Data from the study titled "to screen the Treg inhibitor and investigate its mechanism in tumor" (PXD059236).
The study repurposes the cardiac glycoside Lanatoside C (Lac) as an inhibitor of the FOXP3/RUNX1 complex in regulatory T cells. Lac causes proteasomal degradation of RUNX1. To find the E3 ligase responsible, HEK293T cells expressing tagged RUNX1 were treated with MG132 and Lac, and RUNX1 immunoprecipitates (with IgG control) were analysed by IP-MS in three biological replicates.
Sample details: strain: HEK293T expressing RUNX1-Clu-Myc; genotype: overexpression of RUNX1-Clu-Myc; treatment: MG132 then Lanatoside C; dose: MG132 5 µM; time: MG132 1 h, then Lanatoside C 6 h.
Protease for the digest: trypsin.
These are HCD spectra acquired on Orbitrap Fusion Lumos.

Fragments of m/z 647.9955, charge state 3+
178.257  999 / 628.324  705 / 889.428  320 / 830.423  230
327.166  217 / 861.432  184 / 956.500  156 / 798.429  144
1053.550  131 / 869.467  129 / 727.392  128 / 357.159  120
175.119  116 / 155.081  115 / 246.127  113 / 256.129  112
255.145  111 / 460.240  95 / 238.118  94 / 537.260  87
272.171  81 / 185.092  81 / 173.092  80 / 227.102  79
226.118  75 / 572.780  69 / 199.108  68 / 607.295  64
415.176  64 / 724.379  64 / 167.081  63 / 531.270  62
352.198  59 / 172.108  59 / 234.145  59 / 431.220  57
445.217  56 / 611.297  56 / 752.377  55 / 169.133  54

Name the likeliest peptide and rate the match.
GPQPDRTHPSAAVPVC[+57.0215]PR
Match confidence: high

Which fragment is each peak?
b2 155.08
internal-PS-H2O 167.08
y1 175.12
internal-PS 185.09
internal-PQ 226.12
internal-PSA-H2O 238.12
a3 255.15
internal-PSA 256.13
y2 272.17
internal-PSAA 327.17
internal-PVC[+57.0215] 357.16
y3-NH3 415.18
b8 2+ 445.22
y4 531.27
b10 2+ 537.26
b11 2+ 572.78
internal-PDRTH 607.30
y5-NH3 611.30
y5 628.32
y13 2+ 724.38
y6 727.39
y7 798.43
y15 2+ 830.42
a8 861.43
y8 869.47
b8 889.43
y9 956.50
y10 1053.55

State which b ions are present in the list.
b2, b8, b10 and b11.

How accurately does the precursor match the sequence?
By calculation the m/z is 647.9952, which means an error of +0.4 ppm.

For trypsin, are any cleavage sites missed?
The count is 1, after R6.